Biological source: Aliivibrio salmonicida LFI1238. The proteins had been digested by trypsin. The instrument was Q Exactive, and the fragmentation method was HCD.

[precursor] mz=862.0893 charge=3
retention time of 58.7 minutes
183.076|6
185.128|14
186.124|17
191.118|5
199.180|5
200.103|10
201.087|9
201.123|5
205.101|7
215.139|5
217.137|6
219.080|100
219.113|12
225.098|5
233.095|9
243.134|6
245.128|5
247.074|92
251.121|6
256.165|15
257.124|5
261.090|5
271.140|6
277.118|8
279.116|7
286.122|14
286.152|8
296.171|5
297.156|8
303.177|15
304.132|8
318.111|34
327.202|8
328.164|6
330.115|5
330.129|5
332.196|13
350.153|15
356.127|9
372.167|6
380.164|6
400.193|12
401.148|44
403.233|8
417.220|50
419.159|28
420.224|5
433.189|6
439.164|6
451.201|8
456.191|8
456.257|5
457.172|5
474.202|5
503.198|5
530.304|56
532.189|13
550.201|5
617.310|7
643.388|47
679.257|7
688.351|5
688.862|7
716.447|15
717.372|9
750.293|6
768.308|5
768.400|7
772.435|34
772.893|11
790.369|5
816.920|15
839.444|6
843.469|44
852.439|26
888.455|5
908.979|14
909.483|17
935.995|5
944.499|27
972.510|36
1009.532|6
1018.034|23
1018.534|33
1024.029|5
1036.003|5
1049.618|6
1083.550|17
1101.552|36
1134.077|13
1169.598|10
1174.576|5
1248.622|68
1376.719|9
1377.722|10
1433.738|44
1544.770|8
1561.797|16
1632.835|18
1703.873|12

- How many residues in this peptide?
  23 amino acid residues.

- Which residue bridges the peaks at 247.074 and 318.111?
  Gap of 71.037 observed, consistent with residue mass 71.037 for alanine (A).

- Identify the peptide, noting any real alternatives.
  #1 DMATMFALAAQGKFEEAEIINQR | firm

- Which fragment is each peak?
  183.076 -> int. EA-H2O, 185.128 -> int. AL, 186.124 -> int. GK, 191.118 -> int. FA-CO, 200.103 -> int. AQ, 201.087 -> int. EA, 205.101 -> int. TM-CO, 215.139 -> int. EI-CO, 219.080 -> a2, 219.113 -> int. FA, 233.095 -> int. TM, 243.134 -> int. EI, 247.074 -> b2, 251.121 -> int. MF-CO, 256.165 -> int. ALA, 257.124 -> int. AQG, 271.140 -> int. AAQ, 277.118 -> int. FE, 279.116 -> int. MF, 286.122 -> int. MAT-H2O, 286.152 -> y2-NH3, 303.177 -> y2, 304.132 -> int. MAT, 318.111 -> b3, 327.202 -> int. ALAA, 328.164 -> int. AAQG, 330.129 -> int. EEA, 332.196 -> int. FAL, 350.153 -> int. MFA, 380.164 -> int. TMF, 400.193 -> y3-NH3, 401.148 -> b4-H2O, 403.233 -> int. FALA, 417.220 -> y3, 419.159 -> b4, 451.201 -> int. ATMF, 530.304 -> y4, 532.189 -> b5-H2O, 550.201 -> b5, 643.388 -> y5, 679.257 -> b6-H2O, 688.862 -> y11^2, 717.372 -> y12^2, 750.293 -> b7-H2O, 768.308 -> b7, 772.435 -> y6, 772.893 -> y13-NH3^2, 816.920 -> y14^2, 843.469 -> y7, 852.439 -> y15^2, 908.979 -> y16^2, 909.483 -> y16^2 iso1, 935.995 -> y17-NH3^2, 944.499 -> y17^2, 972.510 -> y8, 1018.034 -> y18^2, 1018.534 -> y18^2 iso1, 1083.550 -> y19^2, 1101.552 -> y9, 1134.077 -> y20^2, 1169.598 -> y21^2, 1248.622 -> y10, 1376.719 -> y11, 1377.722 -> y11 iso1, 1433.738 -> y12, 1544.770 -> y13-NH3, 1561.797 -> y13, 1632.835 -> y14, 1703.873 -> y15

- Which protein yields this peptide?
  4-hydroxy-tetrahydrodipicolinate synthase (dapA, B6EJT2), residues 213 to 235.

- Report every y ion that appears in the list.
  y2, y3, y4, y5, y6, y7, y8, y9, y10, y11, y12, y13, y14, y15, y16, y17, y18, y19, y20 and y21.